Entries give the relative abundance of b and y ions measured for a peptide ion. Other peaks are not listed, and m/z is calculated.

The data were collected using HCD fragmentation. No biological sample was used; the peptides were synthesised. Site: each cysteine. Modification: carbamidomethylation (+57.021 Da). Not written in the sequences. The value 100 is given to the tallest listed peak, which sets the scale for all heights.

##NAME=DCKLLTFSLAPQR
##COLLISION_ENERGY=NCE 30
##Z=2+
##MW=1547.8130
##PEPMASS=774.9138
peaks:
175.119:6 <y1>
276.065:32 <b2>
400.230:33 <y3>
404.160:19 <b3>
471.267:22 <y4>
517.244:50 <b4>
584.352:12 <y5>
630.328:24 <b5>
637.385:23 <y11²⁺>
671.383:32 <y6>
717.400:32 <y12²⁺>
731.376:7 <b6>
818.452:47 <y7>
878.444:4 <b7>
919.500:100 <y8>
965.476:2 <b8>
1032.584:100 <y9>
1078.560:3 <b9>
1145.668:60 <y10>
1149.597:5 <b10>
1273.763:7 <y11>
$$$$

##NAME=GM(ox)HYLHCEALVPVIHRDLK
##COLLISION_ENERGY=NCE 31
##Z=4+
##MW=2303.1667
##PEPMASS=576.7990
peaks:
147.113:33 <y1>
205.064:11 <b2>
260.197:98 <y2>
334.696:14 <y5²⁺>
342.123:9 <b3>
378.168:12 <b6²⁺>
391.238:14 <y6²⁺>
443.202:7 <b11³⁺>
458.184:14 <b7²⁺>
489.298:93 <y8²⁺>
505.186:9 <b4>
517.289:9 <y13³⁺>
522.705:32 <b8²⁺>
531.325:16 <y4>
538.832:12 <y9²⁺>
558.224:100 <b9²⁺>
562.975:12 <y14³⁺>
595.374:4 <y10²⁺>
600.670:7 <y15³⁺>
614.766:96 <b10²⁺>
618.270:11 <b5>
630.893:21 <y11²⁺>
655.024:12 <y16³⁺>
664.300:51 <b11²⁺>
668.384:63 <y5>
682.333:12 <b17³⁺>
695.414:16 <y12²⁺>
700.711:23 <y17³⁺>
712.826:4 <b12²⁺>
755.329:12 <b6>
775.430:23 <y13²⁺>
781.468:54 <y6>
880.536:16 <y7>
887.432:4 <b15²⁺>
977.589:84 <y8>
1076.657:7 <y9>
1115.440:7 <b9>
1228.524:7 <b10>
1327.592:5 <b11>
$$$$

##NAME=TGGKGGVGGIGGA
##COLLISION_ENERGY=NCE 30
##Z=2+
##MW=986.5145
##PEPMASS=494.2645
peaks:
147.076:61 <y2>
159.076:20 <b2>
204.098:100 <y3>
317.182:11 <y4>
336.177:12 <b9²⁺>
344.193:5 <b4>
392.719:9 <b10²⁺>
401.214:8 <b5>
421.230:15 <b11²⁺>
431.225:11 <y6>
449.741:9 <b12²⁺>
458.236:15 <b6>
557.304:25 <b7>
614.326:21 <b8>
644.336:5 <y9>
671.347:91 <b9>
784.431:89 <b10>
829.453:24 <y11>
841.453:32 <b11>
898.474:7 <b12>
$$$$

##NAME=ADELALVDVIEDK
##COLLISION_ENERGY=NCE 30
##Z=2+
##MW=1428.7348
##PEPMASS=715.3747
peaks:
187.071:52 <b2>
316.114:100 <b3>
429.198:44 <b4>
500.235:35 <b5>
504.266:28 <y4>
603.335:21 <y5>
613.319:18 <b6>
712.388:6 <b7>
718.362:50 <y6>
817.430:65 <y7>
930.514:78 <y8>
1001.551:87 <y9>
1114.635:21 <y10>
1243.678:5 <y11>
$$$$

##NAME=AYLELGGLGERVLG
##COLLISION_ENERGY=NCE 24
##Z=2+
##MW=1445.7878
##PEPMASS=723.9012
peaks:
189.123:13 <y2>
235.108:43 <b2>
348.192:29 <b3>
444.293:5 <y4>
477.234:41 <b4>
550.309:6 <y11²⁺>
573.336:7 <y5>
580.309:31 <b11²⁺>
590.318:23 <b5>
606.851:20 <y12²⁺>
629.843:41 <b12²⁺>
630.357:73 <y6>
647.340:7 <b6>
686.385:26 <b13²⁺>
704.361:7 <b7>
743.441:13 <y7>
800.462:32 <y8>
817.445:9 <b8>
857.484:100 <y9>
970.568:50 <y10>
1099.611:38 <y11>
1159.611:6 <b11>
1212.695:15 <y12>
1258.679:15 <b12>
$$$$

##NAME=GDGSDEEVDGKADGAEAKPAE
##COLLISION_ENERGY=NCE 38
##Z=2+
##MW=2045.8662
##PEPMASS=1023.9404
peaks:
148.060:8 <y1>
173.056:18 <b2>
219.098:32 <y2>
230.077:8 <b3>
316.150:100 <y3>
317.109:4 <b4>
432.136:7 <b5>
444.245:19 <y4>
515.282:4 <y5>
561.179:5 <b6>
644.325:2 <y6>
690.221:6 <b7>
772.384:2 <y8>
789.290:4 <b8>
887.411:1 <y9>
904.317:2 <b9>
958.448:1 <y10>
1143.564:2 <y12>
1160.470:3 <b12>
1258.591:2 <y13>
1275.497:2 <b13>
$$$$

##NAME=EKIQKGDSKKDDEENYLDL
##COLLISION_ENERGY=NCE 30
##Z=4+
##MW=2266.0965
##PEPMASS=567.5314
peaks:
132.102:92 <y1>
247.129:100 <y2>
258.145:3 <b2>
360.213:1 <y3>
371.229:7 <b3>
400.219:2 <b7²⁺>
499.287:2 <b4>
501.255:3 <b13³⁺>
544.269:3 <b14³⁺>
582.283:43 <b15³⁺>
629.344:2 <b11²⁺>
636.638:38 <b16³⁺>
674.332:7 <b17³⁺>
686.857:5 <b12²⁺>
712.675:15 <b18³⁺>
751.378:8 <b13²⁺>
799.431:7 <b7>
815.900:8 <b14²⁺>
872.921:48 <b15²⁺>
954.453:42 <b16²⁺>
$$$$

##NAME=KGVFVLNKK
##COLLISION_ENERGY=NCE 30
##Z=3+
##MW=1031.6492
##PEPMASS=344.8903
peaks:
147.113:13 <y1>
186.124:5 <b2>
251.671:13 <y4²⁺>
275.208:43 <y2>
285.192:43 <b3>
301.205:5 <y5²⁺>
374.739:8 <y6²⁺>
389.251:73 <y3>
432.261:100 <b4>
502.335:98 <y4>
531.329:41 <b5>
601.403:21 <y5>
748.472:22 <y6>
$$$$

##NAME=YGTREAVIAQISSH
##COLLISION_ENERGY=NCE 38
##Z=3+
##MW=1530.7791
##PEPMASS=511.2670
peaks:
156.077:100 <y1>
221.092:1 <b2>
243.109:45 <y2>
286.145:1 <y5²⁺>
304.145:1 <b5²⁺>
330.141:61 <y3>
339.664:4 <b6²⁺>
389.198:2 <b7²⁺>
443.225:31 <y4>
478.241:5 <b4>
571.283:7 <y5>
607.283:11 <b5>
642.321:24 <y6>
678.321:40 <b6>
755.405:4 <y7>
777.389:78 <b7>
890.473:16 <b8>
961.510:5 <b9>
1089.569:2 <b10>
$$$$

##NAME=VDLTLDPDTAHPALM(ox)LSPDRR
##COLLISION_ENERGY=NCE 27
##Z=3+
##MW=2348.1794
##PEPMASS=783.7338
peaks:
175.119:3 <y1>
215.103:7 <b2>
328.187:7 <b3>
331.220:6 <y2>
429.234:10 <b4>
542.318:3 <b5>
586.316:4 <y10²⁺>
654.846:2 <y11²⁺>
657.345:5 <b6>
740.888:16 <y13²⁺>
798.402:3 <y14²⁺>
846.928:100 <y15²⁺>
904.441:38 <y16²⁺>
960.983:19 <y17²⁺>
1011.507:20 <y18²⁺>
1068.049:4 <y19²⁺>
1125.563:3 <y20²⁺>
$$$$